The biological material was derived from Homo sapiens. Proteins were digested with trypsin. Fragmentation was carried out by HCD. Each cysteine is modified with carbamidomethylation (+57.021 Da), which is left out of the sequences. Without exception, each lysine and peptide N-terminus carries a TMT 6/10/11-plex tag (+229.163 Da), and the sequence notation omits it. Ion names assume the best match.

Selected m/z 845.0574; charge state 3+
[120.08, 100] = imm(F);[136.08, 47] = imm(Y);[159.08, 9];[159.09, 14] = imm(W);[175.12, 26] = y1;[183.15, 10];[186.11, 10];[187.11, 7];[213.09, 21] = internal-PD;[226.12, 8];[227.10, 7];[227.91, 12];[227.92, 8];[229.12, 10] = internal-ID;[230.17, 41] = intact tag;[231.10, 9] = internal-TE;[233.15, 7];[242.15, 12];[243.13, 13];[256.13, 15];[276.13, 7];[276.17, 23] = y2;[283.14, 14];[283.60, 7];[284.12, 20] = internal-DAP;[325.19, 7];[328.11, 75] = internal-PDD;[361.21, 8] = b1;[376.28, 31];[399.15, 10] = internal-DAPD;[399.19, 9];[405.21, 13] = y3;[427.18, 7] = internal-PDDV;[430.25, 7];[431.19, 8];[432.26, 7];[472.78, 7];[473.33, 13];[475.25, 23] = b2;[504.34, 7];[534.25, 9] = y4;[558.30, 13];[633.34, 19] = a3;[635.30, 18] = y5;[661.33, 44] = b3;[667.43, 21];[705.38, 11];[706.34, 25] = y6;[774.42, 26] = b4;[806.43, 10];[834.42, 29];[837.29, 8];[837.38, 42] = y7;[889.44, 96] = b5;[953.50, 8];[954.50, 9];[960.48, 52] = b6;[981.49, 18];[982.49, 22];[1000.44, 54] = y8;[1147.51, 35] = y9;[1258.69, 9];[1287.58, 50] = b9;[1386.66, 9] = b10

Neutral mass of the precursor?
Neutral mass = 3 × (m/z − 1.00728) = 2532.150 Da.

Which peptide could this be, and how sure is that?
MNWIDAPDDVFYMATEETR
Match confidence: 99%

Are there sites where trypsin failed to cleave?
Count: 0.

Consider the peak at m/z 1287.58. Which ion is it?
The m/z 1287.58 peak is b9, meaning the first 9 residues (MNWIDAPDD), charge 1+.

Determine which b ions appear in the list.
b1, b2, b3, b4, b5, b6, b9 and b10.

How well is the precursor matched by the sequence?
theoretical_mz=845.0574; error=0.0 ppm.